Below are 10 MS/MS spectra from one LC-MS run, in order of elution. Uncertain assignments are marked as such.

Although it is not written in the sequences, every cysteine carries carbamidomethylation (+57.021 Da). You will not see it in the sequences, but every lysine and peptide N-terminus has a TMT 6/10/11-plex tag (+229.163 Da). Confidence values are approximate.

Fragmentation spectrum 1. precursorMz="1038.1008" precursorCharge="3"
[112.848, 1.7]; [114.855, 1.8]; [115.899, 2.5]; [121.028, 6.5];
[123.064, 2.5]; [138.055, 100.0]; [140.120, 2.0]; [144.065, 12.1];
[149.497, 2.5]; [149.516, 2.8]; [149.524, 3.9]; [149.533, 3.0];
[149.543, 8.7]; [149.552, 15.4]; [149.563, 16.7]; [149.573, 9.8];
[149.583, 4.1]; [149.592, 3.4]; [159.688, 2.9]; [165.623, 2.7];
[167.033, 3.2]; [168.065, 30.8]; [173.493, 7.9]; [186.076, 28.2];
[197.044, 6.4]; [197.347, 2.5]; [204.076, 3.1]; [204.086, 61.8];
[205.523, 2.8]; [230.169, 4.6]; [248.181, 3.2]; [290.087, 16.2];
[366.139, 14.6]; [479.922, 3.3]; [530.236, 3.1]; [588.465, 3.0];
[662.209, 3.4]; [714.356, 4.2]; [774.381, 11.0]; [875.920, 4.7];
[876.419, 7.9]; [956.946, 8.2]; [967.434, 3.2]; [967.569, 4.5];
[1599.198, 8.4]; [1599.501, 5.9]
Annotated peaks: -
ID: unidentified

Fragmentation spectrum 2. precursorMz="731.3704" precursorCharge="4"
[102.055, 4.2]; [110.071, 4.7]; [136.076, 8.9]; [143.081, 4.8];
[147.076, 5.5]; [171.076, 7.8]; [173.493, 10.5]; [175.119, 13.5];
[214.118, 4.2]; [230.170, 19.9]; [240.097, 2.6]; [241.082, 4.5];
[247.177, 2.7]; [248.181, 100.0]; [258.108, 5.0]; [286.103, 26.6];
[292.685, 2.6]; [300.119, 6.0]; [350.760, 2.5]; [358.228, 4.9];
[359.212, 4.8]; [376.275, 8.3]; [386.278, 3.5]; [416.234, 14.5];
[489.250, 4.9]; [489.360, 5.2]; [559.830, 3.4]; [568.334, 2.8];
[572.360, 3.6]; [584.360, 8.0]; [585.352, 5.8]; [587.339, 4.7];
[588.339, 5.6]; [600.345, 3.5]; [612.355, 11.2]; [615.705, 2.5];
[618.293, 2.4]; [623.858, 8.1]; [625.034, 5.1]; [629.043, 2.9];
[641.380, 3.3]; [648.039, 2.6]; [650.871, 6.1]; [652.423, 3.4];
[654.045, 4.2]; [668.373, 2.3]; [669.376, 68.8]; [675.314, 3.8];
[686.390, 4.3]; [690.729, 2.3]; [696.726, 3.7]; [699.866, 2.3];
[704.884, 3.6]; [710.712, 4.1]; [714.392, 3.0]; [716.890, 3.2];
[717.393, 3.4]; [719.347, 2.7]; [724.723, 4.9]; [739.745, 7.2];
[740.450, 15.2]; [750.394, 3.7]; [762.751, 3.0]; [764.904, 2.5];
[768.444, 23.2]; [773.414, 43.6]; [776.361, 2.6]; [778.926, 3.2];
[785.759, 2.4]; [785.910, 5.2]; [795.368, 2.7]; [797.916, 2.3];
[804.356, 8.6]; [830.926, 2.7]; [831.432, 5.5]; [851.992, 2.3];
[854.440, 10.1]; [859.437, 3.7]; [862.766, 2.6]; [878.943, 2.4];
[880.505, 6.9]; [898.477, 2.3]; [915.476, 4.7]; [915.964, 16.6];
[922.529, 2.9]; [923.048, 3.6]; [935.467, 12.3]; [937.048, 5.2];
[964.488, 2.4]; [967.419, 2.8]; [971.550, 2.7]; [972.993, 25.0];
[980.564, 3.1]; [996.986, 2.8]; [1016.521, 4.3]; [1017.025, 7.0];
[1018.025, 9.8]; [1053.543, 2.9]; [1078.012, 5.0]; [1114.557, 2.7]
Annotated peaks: -
ID: no reliable match

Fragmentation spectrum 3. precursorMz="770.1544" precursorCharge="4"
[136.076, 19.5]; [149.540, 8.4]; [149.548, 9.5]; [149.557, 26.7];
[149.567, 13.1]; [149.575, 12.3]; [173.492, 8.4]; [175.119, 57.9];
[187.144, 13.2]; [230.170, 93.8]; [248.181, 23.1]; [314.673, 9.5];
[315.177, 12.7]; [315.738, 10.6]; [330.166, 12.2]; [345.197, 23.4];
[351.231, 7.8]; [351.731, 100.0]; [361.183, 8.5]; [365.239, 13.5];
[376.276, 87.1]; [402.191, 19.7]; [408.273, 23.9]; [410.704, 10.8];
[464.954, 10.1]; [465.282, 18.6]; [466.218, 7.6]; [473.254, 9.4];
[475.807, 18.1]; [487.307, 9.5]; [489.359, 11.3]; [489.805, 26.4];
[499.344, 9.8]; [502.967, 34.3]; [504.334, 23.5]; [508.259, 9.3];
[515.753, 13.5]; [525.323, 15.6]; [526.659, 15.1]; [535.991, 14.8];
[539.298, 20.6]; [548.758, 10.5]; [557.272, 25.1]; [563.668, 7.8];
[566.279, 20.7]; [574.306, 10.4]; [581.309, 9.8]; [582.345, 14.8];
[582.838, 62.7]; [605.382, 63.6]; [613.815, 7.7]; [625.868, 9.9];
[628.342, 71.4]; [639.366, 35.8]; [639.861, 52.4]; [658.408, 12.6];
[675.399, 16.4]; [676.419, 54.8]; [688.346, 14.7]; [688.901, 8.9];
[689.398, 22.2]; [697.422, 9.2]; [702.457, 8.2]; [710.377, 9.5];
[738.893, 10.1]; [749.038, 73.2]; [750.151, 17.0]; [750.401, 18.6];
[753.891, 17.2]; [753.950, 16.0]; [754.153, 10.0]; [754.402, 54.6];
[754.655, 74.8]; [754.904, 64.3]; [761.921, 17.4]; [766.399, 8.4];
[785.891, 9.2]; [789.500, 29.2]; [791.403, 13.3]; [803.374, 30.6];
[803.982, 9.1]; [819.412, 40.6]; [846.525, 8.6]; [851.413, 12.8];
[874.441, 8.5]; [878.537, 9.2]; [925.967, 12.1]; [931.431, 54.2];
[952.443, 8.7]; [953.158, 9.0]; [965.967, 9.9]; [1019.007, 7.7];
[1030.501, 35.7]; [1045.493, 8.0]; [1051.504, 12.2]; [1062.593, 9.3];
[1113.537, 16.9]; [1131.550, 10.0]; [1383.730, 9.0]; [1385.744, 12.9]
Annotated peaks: -
ID: unassigned

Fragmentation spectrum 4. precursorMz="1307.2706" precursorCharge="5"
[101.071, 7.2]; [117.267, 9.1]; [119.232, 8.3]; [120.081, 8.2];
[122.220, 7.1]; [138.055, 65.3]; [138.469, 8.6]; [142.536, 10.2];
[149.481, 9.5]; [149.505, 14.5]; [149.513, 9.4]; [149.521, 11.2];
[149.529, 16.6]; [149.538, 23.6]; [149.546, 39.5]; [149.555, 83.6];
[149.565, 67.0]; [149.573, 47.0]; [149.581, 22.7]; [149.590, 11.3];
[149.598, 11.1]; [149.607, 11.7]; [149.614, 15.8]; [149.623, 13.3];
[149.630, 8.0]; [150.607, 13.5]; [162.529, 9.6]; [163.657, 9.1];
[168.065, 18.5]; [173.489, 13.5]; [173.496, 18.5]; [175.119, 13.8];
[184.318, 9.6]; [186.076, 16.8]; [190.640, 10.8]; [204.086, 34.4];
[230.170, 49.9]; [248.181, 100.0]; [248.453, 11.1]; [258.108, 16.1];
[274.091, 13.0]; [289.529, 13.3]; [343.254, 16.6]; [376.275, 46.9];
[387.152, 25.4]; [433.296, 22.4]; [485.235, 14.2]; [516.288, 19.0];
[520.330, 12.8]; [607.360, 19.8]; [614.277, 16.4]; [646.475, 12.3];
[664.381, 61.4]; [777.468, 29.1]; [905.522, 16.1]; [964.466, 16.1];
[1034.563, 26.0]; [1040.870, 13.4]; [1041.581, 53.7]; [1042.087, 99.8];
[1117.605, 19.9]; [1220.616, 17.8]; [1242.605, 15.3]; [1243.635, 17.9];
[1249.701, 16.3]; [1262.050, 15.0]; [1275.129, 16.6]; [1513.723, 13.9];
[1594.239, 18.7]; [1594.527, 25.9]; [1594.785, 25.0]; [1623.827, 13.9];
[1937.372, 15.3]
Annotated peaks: -
ID: not identified

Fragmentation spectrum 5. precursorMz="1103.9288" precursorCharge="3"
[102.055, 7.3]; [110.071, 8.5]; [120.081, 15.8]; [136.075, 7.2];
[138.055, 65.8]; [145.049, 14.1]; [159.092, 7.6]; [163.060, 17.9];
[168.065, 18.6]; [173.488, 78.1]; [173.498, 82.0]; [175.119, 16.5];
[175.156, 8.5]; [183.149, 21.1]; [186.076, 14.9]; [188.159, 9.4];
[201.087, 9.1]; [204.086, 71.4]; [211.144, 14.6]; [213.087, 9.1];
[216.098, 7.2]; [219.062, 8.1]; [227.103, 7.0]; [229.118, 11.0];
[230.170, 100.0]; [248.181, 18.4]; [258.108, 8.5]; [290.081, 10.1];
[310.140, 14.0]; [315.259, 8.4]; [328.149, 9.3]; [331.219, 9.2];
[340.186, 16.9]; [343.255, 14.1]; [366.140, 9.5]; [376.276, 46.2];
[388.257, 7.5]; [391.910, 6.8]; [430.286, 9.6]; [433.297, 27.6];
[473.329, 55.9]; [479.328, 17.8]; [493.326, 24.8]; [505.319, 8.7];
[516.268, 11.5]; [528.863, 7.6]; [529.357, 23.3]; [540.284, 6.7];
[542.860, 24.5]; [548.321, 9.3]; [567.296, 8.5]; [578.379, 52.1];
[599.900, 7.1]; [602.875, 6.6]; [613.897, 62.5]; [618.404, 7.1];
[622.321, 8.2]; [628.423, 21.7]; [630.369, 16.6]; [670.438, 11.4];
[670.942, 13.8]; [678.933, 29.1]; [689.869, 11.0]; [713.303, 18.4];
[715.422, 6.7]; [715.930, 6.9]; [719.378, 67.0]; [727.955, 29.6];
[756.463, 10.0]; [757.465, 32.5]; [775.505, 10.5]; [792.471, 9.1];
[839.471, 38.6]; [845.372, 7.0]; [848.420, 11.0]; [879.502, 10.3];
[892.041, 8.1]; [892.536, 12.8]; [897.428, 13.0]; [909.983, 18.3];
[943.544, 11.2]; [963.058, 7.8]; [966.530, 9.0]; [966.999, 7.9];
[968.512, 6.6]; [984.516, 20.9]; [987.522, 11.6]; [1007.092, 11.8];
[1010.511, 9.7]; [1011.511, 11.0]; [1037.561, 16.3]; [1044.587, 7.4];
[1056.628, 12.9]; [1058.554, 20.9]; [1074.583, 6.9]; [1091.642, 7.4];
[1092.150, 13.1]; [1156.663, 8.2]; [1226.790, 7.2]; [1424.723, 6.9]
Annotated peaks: -
ID: unknown

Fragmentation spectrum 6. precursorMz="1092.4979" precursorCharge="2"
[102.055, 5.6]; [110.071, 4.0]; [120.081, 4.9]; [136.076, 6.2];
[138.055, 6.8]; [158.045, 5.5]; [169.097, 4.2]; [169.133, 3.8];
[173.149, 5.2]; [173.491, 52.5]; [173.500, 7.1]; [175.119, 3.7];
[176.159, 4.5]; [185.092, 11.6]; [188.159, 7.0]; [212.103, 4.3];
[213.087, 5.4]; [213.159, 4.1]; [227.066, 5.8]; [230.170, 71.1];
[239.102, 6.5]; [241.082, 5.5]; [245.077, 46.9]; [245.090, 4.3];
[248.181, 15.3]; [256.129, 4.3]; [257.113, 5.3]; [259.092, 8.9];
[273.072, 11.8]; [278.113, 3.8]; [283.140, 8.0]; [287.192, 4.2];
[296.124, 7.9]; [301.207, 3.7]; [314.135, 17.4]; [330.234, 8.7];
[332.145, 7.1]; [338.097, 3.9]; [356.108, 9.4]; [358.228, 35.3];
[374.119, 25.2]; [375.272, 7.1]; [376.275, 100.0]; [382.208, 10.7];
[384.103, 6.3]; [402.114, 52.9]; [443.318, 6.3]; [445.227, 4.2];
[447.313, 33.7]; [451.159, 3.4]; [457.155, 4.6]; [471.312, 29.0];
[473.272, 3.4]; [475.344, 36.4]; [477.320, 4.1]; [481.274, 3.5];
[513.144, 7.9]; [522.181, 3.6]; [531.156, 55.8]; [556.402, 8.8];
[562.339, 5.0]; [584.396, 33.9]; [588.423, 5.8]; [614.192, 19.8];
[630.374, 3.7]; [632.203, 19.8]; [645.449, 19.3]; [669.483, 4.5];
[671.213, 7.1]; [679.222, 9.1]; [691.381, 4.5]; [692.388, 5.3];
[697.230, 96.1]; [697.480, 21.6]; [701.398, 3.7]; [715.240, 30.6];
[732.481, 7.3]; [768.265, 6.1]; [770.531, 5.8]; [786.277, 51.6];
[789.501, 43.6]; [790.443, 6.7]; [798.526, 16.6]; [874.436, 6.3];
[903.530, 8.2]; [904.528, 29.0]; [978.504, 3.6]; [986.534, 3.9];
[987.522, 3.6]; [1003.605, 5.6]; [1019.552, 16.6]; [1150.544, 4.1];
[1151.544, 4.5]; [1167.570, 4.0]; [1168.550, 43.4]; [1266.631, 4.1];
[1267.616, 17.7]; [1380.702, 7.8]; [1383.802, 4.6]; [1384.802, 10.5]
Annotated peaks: -
ID: not identified
Seems to contain ions of: QLLLTPNAVVIVEDAK [z=2] - y1 376.275, y2 447.313, b2 471.312, y3 562.339, b3 584.396, y4 691.381, b4 697.480, b5 798.526, y6 903.530, y11 1383.802

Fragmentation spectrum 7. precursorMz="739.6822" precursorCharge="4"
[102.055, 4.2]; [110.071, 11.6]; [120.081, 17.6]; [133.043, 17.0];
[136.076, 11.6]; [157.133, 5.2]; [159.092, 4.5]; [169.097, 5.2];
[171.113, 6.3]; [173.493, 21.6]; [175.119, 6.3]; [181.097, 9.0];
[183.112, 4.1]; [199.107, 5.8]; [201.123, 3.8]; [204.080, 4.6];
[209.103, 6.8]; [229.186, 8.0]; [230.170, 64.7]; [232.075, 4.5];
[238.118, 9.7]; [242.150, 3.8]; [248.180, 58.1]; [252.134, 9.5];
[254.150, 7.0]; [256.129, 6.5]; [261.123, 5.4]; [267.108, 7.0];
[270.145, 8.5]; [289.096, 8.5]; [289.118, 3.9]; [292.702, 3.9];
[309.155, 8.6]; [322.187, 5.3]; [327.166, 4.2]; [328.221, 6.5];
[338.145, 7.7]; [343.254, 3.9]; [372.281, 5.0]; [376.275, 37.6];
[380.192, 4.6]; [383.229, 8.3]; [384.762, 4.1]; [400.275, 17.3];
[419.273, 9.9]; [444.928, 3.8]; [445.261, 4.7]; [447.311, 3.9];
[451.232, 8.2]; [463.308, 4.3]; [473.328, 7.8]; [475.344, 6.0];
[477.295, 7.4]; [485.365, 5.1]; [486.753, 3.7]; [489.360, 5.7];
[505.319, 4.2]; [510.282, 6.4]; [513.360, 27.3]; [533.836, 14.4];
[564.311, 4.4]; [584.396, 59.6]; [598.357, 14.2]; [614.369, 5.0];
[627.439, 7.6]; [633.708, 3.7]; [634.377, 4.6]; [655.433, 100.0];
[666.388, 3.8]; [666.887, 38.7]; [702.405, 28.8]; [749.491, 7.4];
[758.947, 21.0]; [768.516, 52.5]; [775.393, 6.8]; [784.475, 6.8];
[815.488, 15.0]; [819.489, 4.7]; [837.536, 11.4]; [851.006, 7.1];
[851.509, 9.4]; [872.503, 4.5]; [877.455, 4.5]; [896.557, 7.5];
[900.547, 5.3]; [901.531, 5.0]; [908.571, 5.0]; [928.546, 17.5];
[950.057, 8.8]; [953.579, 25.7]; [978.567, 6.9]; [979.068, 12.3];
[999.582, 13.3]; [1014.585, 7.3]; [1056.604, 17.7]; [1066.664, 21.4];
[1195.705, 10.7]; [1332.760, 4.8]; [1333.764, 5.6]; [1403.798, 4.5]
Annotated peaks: -
ID: no confident match

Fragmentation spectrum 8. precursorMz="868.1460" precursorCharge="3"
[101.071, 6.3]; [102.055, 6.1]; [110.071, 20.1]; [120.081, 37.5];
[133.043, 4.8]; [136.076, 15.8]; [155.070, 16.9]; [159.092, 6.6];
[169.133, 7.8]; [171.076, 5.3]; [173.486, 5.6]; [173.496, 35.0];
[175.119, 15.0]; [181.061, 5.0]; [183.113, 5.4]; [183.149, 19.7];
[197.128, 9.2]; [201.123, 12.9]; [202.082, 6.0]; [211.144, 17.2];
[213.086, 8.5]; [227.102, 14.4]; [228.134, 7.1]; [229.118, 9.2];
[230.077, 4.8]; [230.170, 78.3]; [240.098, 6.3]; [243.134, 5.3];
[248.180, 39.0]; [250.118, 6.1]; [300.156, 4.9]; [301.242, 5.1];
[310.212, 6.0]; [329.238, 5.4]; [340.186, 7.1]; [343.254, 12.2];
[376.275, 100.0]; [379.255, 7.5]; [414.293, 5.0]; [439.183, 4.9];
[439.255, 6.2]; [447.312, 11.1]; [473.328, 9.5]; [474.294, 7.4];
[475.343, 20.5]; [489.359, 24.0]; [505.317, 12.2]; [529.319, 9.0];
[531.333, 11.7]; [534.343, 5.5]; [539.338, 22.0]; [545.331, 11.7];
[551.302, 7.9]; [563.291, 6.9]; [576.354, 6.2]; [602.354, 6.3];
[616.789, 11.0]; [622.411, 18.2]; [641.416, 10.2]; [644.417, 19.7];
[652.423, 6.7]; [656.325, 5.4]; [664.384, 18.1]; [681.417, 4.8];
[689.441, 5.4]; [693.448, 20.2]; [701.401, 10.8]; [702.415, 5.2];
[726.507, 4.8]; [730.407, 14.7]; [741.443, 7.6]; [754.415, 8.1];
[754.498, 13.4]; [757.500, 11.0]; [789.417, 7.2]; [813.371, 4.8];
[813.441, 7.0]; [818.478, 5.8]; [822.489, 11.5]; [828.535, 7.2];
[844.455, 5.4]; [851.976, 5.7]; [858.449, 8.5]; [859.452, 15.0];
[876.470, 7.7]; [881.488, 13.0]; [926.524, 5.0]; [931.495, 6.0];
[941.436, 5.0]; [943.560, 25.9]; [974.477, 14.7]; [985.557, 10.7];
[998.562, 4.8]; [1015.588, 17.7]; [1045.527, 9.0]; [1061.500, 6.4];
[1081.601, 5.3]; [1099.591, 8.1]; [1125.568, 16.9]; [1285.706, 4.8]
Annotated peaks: -
ID: no peptide assigned
Seems to contain ions of: TTVLLADINDFSTVNDIYK [z=3] - y1 376.275, b3 531.333, y2 539.338, b4 644.417, y3 652.423, b5 757.500, b6 828.535, y5 881.488, b7 943.560

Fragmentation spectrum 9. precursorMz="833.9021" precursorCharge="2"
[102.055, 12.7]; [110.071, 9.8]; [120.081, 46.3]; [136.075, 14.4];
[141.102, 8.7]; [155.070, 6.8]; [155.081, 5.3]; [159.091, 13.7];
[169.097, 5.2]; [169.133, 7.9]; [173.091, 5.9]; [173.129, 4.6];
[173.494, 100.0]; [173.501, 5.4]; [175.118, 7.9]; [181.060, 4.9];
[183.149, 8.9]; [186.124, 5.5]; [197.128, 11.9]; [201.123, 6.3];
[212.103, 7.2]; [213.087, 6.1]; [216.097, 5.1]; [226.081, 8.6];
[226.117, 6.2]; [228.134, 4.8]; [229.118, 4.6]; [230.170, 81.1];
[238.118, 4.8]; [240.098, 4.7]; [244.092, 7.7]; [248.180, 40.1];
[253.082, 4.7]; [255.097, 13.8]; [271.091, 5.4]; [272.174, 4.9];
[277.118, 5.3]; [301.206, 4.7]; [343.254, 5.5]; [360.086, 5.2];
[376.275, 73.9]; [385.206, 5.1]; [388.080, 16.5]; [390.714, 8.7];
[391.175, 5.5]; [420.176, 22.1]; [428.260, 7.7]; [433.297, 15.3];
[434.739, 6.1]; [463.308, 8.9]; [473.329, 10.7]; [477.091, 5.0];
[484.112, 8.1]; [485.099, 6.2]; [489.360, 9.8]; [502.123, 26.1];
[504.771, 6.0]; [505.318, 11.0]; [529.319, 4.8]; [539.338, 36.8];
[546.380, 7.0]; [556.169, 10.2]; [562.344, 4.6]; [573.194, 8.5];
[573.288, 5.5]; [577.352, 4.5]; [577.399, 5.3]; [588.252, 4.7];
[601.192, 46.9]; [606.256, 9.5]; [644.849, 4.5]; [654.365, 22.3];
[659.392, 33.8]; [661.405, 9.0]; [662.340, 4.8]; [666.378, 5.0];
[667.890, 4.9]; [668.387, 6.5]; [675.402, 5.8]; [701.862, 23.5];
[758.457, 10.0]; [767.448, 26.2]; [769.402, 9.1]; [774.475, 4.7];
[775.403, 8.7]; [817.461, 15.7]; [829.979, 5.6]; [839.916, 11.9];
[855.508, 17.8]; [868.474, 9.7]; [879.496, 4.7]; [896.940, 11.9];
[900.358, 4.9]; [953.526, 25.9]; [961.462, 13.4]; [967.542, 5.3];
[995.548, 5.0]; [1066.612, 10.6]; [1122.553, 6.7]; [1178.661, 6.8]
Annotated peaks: -
ID: unassigned

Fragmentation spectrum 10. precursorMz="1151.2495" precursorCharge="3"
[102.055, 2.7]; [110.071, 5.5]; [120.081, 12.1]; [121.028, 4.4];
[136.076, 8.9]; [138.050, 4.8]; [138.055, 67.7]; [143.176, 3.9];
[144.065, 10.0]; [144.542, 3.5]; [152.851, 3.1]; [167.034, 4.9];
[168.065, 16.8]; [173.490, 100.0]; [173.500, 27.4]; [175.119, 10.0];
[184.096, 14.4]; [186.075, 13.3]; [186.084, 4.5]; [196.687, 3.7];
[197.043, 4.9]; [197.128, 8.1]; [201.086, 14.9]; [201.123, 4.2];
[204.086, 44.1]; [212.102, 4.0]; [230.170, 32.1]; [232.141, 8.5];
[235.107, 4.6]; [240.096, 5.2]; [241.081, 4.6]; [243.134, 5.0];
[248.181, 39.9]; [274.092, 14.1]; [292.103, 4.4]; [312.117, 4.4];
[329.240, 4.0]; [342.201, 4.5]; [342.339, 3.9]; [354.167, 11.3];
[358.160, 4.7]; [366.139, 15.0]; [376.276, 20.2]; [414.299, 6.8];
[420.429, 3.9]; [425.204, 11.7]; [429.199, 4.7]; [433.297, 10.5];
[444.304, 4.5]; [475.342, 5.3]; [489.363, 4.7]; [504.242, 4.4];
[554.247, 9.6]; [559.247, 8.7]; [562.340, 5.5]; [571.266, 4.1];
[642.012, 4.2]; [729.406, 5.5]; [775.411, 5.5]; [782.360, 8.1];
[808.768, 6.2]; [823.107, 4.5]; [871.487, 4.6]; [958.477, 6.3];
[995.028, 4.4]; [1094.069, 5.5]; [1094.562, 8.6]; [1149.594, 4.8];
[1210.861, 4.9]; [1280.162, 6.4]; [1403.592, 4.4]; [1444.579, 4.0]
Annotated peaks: -
ID: no reliable match

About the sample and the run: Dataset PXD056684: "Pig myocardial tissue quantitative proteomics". The sample material stems from Sus scrofa domesticus. The sample: strain: Large White; material: myocardial tissue. The peptides come from proteins digested with trypsin. Tandem mass spectra were obtained on Orbitrap Fusion by means of HCD fragmentation.